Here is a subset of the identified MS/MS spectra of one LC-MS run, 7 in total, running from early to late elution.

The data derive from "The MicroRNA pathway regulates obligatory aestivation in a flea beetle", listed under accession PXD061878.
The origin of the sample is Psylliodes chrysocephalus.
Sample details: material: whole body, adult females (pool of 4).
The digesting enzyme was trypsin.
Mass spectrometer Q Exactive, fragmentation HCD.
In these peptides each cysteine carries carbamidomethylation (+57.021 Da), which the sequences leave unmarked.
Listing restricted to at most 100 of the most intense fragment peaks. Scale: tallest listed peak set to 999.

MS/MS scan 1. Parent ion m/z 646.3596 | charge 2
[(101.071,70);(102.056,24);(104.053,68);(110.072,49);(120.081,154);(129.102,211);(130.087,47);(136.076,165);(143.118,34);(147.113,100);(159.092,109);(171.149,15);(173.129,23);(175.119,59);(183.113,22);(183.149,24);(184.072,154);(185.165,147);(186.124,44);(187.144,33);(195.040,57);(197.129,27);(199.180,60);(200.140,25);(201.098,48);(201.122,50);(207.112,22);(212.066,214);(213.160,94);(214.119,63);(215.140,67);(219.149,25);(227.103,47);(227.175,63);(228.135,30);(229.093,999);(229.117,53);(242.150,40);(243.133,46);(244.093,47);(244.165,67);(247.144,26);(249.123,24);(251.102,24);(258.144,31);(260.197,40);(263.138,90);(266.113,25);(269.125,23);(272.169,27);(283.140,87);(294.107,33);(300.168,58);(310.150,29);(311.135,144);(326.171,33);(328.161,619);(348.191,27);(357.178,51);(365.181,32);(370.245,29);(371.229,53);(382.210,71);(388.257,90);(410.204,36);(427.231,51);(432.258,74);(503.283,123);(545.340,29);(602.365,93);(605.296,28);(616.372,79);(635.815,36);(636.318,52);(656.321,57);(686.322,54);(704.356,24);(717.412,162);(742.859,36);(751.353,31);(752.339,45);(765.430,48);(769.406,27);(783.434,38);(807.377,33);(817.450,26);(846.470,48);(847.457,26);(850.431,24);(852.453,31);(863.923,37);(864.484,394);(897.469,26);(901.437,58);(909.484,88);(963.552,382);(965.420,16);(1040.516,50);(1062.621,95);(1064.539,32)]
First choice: NNVVFTLDQLK selected as M+1 (confidence 0.99)
Modifications: none | Theoretical neutral mass: 1289.6980 Da | Residues whose order the peaks leave open: none
Fragment matches: {"229.093": "b2", "328.161": "b3", "864.484": "y7", "963.552": "y8", "212.066": "b2-NH3", "129.102": "y1-H2O", "717.412": "y6", "120.081": "Imm-F", "311.135": "b3-NH3", "503.283": "y4", "147.113": "y1", "1062.621": "y9", "388.257": "y3", "616.372": "y5", "101.071": "Imm-Q", "215.140": "internal-TL", "214.119": "internal-NV", "300.168": "a3", "229.117": "internal-LD", "371.229": "y3-NH3", "357.178": "internal-LDQ", "427.231": "b4", "201.122": "internal-LD-CO", "846.470": "y7-H2O", "201.098": "a2", "130.087": "y1-NH3", "244.093": "internal-DQ", "186.124": "internal-NV-CO", "260.197": "y2", "242.150": "internal-QL", "410.204": "b4-NH3", "187.144": "internal-TL-CO", "370.245": "y3-H2O", "310.150": "b3-H2O", "197.129": "internal-TL-H2O", "348.191": "internal-VFT", "247.144": "internal-VF", "847.457": "y7-NH3", "219.149": "internal-VF-CO", "249.123": "internal-FT"}

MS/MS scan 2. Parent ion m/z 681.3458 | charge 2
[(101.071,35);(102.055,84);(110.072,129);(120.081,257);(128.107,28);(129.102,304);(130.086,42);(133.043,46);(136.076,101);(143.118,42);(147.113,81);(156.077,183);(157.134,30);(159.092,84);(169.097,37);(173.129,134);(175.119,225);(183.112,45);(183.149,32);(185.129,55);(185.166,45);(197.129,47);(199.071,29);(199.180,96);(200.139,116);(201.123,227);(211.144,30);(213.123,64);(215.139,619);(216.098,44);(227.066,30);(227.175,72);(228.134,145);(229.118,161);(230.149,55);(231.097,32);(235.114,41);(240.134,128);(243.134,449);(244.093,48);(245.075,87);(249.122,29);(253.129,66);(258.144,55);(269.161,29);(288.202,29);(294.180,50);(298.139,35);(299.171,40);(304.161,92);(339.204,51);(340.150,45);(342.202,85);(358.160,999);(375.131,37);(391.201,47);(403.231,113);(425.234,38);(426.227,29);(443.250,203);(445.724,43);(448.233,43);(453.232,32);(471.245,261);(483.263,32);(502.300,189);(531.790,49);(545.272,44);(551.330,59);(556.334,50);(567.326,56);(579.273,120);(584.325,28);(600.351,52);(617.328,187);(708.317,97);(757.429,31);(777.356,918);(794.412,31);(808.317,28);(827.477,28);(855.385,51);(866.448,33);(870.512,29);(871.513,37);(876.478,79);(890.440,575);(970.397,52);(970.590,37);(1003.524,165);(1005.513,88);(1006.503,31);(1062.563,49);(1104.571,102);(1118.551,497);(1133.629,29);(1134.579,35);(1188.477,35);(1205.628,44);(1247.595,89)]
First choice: LEDLICDVVER selected as M+1 (confidence 0.99)
Modifications: only the fixed ones | Theoretical neutral mass: 1359.6704 Da | Residues whose order the peaks leave open: none
Fragment matches: {"358.160": "b3", "777.356": "y6", "215.139": "a2", "890.440": "y7", "1118.551": "y9", "243.134": "b2", "471.245": "b4", "201.123": "internal-DL-CO", "175.119": "y1", "443.250": "a4", "502.300": "y4", "617.328": "y5", "1003.524": "y8", "229.118": "internal-DL", "403.231": "y3", "199.180": "internal-LI-CO", "304.161": "y2", "1247.595": "y10", "245.075": "internal-ED", "342.202": "internal-DLI", "102.055": "Imm-E", "227.175": "internal-LI", "556.334": "a5", "133.043": "Imm-C(cam)", "340.150": "b3-H2O", "445.724": "y7^2+", "375.131": "internal-CDV", "453.232": "b4-H2O", "227.066": "internal-ED-H2O", "584.325": "b5"}

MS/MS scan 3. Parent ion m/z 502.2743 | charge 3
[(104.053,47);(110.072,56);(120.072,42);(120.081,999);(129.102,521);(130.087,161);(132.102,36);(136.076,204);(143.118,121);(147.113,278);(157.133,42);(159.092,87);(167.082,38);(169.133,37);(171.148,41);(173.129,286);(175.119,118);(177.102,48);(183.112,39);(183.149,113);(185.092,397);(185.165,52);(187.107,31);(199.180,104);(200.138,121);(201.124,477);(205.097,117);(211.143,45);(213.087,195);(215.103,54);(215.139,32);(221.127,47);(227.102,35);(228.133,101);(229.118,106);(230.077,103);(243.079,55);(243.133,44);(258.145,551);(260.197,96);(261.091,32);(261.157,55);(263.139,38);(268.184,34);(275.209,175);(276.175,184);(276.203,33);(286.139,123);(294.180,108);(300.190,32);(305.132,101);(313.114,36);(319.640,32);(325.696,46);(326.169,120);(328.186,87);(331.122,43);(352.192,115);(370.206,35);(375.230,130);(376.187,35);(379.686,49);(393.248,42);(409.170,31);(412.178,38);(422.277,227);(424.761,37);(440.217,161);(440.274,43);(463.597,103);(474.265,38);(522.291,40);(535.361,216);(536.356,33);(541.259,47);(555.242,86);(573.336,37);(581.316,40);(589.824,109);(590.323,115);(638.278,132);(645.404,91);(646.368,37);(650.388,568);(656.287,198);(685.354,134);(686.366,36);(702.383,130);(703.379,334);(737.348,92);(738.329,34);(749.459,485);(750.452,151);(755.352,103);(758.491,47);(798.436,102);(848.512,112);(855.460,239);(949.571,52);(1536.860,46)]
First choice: DPLNDTVVDLFKK selected as M+1 (confidence 0.98)
Modifications: none | Theoretical neutral mass: 1502.7981 Da | Residues whose order the peaks leave open: none
Fragment matches: {"120.081": "Imm-F", "650.388": "y5", "129.102": "y1-H2O", "749.459": "y6", "201.124": "internal-TV", "185.092": "a2", "173.129": "internal-TV-CO", "147.113": "y1", "422.277": "y3", "535.361": "y4", "656.287": "b6", "213.087": "b2", "275.209": "y2", "130.087": "y1-NH3", "440.217": "b4", "638.278": "b6-H2O", "375.230": "y6^2+", "200.138": "internal-LN-CO", "326.169": "b3", "590.323": "y10^2+ isotope", "183.149": "internal-PL-CO", "848.512": "y7", "589.824": "y10^2+", "229.118": "internal-DL", "463.597": "y12^3+", "755.352": "b7", "230.077": "internal-ND", "228.133": "internal-LN", "737.348": "b7-H2O", "328.186": "internal-VDL", "555.242": "b5", "215.103": "internal-VD", "949.571": "y8", "541.259": "internal-PLNDT", "325.696": "y5^2+", "211.143": "internal-PL", "331.122": "internal-NDT", "581.316": "y10-NH3^2+", "183.112": "internal-TV-H2O", "646.368": "y11^2+", "424.761": "y7^2+", "313.114": "internal-NDT-H2O", "376.187": "internal-DLF", "268.184": "y4^2+", "738.329": "b7-NH3", "300.190": "internal-TVV", "187.107": "internal-VD-CO"}

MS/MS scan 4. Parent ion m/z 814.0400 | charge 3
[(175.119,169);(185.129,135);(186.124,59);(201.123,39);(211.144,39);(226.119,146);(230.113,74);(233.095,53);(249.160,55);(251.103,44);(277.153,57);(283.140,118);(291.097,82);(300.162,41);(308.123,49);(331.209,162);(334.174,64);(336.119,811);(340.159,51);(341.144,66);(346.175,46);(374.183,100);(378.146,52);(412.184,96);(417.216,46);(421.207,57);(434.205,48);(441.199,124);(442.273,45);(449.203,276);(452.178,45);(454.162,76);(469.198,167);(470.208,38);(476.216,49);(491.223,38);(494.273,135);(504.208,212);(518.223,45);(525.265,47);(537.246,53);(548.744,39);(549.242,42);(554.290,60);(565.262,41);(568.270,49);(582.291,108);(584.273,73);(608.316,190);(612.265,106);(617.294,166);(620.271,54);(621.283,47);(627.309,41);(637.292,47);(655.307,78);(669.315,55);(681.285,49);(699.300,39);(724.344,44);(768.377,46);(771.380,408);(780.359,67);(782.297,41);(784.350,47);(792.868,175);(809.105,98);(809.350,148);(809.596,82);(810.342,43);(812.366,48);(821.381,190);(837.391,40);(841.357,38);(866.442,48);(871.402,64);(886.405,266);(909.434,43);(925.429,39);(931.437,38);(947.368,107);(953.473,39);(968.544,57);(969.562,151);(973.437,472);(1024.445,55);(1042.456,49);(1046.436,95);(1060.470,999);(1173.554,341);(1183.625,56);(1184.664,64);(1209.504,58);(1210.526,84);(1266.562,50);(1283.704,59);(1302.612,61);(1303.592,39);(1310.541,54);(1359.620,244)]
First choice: DGYLYSVGPQGEISSDYNYGVR selected as M+1 (confidence 0.99)
Modifications: none | Theoretical neutral mass: 2438.1026 Da | Residues whose order the peaks leave open: D1-Y3, P9-Q10, G11-E12, G20-V21
Fragment matches: {"1060.470": "y9", "336.119": "b3", "973.437": "y8", "771.380": "y6", "1173.554": "y10", "449.203": "b4", "886.405": "y7", "1359.620": "y12", "821.381": "y15^2+", "608.316": "y5", "792.868": "y14^2+", "175.119": "y1", "331.209": "y3", "226.119": "internal-PQ", "494.273": "y4", "283.140": "internal-GPQ", "612.265": "b5", "412.184": "internal-PQGE", "584.273": "a5", "780.359": "b7-H2O", "334.174": "internal-GYL", "277.153": "internal-YL", "421.207": "a4", "249.160": "internal-YL-CO", "340.159": "internal-GPQG", "1266.562": "b12", "308.123": "a3", "681.285": "b6-H2O", "1042.456": "y9-H2O", "434.205": "internal-NYGV", "812.366": "y15-H2O^2+", "525.265": "internal-PQGEI", "784.350": "y14-NH3^2+", "251.103": "internal-YS", "201.123": "internal-IS", "699.300": "b6"}

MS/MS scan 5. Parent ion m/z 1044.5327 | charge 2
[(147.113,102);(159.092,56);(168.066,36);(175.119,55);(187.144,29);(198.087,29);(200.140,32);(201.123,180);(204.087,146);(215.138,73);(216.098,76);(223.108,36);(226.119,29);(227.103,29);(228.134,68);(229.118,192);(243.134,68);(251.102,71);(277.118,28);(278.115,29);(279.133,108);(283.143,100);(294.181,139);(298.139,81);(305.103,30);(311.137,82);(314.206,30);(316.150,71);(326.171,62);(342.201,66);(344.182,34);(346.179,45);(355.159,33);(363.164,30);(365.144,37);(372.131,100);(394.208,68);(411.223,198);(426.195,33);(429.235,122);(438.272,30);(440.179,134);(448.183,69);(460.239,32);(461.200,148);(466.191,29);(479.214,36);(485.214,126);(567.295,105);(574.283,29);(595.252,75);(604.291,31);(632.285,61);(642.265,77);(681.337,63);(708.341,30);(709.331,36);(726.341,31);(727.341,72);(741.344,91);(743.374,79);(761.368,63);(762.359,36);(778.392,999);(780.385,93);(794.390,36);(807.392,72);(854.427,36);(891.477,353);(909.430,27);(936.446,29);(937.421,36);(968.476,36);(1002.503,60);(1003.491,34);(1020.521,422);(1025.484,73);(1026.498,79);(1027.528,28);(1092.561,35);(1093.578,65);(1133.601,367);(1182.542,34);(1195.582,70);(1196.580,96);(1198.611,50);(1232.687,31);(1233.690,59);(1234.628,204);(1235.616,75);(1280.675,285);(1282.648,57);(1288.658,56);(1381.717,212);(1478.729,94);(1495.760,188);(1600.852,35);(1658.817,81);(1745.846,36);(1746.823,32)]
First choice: LDISYNTFIELPNCIFK selected as M+1 (confidence 0.99)
Modifications: only the fixed ones | Theoretical neutral mass: 2086.0445 Da | Residues whose order the peaks leave open: L1-D2, C14-I15
Fragment matches: {"778.392": "y6", "1020.521": "y8", "1133.601": "y9", "891.477": "y7", "1280.675": "y10", "1381.717": "y11", "411.223": "b4-H2O", "229.118": "b2", "1495.760": "y12", "201.123": "a2", "294.181": "y2", "485.214": "internal-LPNC", "429.235": "b4", "567.295": "y4", "147.113": "y1", "372.131": "internal-PNC", "1196.580": "b10", "1478.729": "y12-NH3", "298.139": "internal-DIS-H2O", "1658.817": "y13", "216.098": "internal-NT", "215.138": "internal-IE-CO", "807.392": "b7", "316.150": "internal-DIS", "251.102": "internal-SY", "243.134": "internal-IE", "342.201": "b3", "761.368": "y6-NH3", "681.337": "y5", "632.285": "internal-PNCIF", "1002.503": "y8-H2O", "365.144": "internal-SYN", "479.214": "internal-DISY", "937.421": "b8-NH3", "1745.846": "y14", "223.108": "internal-SY-CO", "1003.491": "y8-NH3", "314.206": "a3", "363.164": "internal-NTF", "198.087": "internal-NT-H2O", "574.283": "b5-H2O", "936.446": "b8-H2O", "278.115": "internal-YN", "466.191": "internal-SYNT"}

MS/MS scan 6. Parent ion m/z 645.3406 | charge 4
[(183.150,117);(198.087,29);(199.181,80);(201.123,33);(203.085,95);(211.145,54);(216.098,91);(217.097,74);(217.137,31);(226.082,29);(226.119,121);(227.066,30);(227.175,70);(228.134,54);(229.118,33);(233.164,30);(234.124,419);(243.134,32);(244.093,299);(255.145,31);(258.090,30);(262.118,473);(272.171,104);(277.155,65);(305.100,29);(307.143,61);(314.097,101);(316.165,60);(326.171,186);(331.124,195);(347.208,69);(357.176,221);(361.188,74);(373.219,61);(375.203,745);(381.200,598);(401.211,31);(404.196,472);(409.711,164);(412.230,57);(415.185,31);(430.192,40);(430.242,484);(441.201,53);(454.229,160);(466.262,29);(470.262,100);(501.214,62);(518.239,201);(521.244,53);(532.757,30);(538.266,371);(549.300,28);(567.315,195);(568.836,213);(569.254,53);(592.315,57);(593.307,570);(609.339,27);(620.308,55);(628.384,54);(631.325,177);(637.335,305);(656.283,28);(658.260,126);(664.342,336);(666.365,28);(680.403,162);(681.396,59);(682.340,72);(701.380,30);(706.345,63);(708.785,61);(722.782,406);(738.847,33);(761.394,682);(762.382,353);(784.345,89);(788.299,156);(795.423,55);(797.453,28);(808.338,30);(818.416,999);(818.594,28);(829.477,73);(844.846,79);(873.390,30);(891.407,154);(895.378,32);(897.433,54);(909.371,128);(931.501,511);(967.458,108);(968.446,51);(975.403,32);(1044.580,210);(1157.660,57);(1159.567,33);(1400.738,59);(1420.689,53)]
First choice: NFLYVSQDPIDQLLLGPAYGTPR selected as M+1 (confidence 0.99)
Modifications: none | Theoretical neutral mass: 2576.3275 Da | Residues whose order the peaks leave open: N1-F2, S6-D8, P9-Q12, P22-R23
Fragment matches: {"818.416": "y8", "375.203": "b3", "761.394": "y7", "381.200": "y7^2+", "593.307": "y5", "931.501": "y9", "430.242": "y4", "262.118": "b2", "234.124": "a2", "538.266": "b4", "664.342": "y6", "637.335": "b5", "244.093": "internal-QD", "357.176": "internal-IDQ", "1044.580": "y10", "567.315": "internal-PIDQL", "331.124": "internal-SQD", "326.171": "internal-DPI", "409.711": "y8^2+", "680.403": "internal-PIDQLL", "454.229": "internal-QDPI", "226.119": "internal-GPA", "183.150": "internal-PI-CO", "967.458": "b8", "272.171": "y2", "470.262": "internal-IDQL", "216.098": "internal-SQ", "199.181": "internal-LL-CO", "227.175": "internal-LL", "347.208": "a3", "277.155": "internal-LY", "373.219": "y3", "412.230": "y4-H2O", "1157.660": "y11", "620.308": "b5-NH3", "211.145": "internal-PI", "521.244": "b4-NH3", "441.201": "internal-DPID", "430.192": "internal-VSQD", "201.123": "internal-ID-CO", "229.118": "internal-ID", "255.145": "y2-NH3", "198.087": "internal-SQ-H2O", "609.339": "a5"}

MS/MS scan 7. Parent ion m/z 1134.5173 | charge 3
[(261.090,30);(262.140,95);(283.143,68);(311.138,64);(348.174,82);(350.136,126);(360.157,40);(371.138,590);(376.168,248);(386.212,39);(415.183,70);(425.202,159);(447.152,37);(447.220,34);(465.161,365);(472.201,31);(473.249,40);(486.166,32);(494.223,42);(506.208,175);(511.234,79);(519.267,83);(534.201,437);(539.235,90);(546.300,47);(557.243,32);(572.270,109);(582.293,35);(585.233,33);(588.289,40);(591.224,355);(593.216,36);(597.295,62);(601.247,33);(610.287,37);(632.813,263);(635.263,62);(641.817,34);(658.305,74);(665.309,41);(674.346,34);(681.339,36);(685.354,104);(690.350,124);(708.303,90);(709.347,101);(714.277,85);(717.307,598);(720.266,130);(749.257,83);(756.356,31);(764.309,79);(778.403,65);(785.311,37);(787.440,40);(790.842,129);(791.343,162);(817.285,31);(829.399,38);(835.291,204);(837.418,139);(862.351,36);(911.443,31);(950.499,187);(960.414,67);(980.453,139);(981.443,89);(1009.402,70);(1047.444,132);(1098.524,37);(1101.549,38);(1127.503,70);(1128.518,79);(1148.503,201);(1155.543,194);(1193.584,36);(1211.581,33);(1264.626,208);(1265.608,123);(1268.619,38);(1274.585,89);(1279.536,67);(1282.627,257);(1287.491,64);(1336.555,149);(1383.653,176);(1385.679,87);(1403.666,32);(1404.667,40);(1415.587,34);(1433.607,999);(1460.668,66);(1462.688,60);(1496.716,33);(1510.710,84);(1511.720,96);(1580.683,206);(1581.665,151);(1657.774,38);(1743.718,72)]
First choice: YPYSVVGAISSSAPMFYFPGMTSCDLFYDK selected as M+1 (confidence 0.98)
Modifications: only the fixed ones | Theoretical neutral mass: 3399.5178 Da | Residues whose order the peaks leave open: Y1-V5, G7-A8, P14-M15, C24-D25, D29-K30
Fragment matches: {"1433.607": "y12", "717.307": "y12^2+", "1282.627": "b13", "376.168": "internal-PMF", "1264.626": "b13-H2O", "1580.683": "y13", "1148.503": "y9", "950.499": "b9", "791.343": "y13^2+ isotope", "425.202": "y3", "1336.555": "y11", "837.418": "b8", "1047.444": "y8", "790.842": "y13^2+", "572.270": "y4", "685.354": "y5", "709.347": "b6", "1511.720": "b15 isotope", "262.140": "y2", "539.235": "internal-PMFY", "708.303": "y12-H2O^2+", "1510.710": "b15", "1128.518": "precursor-NH3^3+", "1743.718": "y14", "960.414": "y7", "1279.536": "y10", "1657.774": "b16", "610.287": "b5", "1193.584": "b12-H2O", "582.293": "a5", "447.220": "internal-PYSV", "1415.587": "y12-H2O", "1211.581": "b12", "472.201": "y7-NH3^2+"}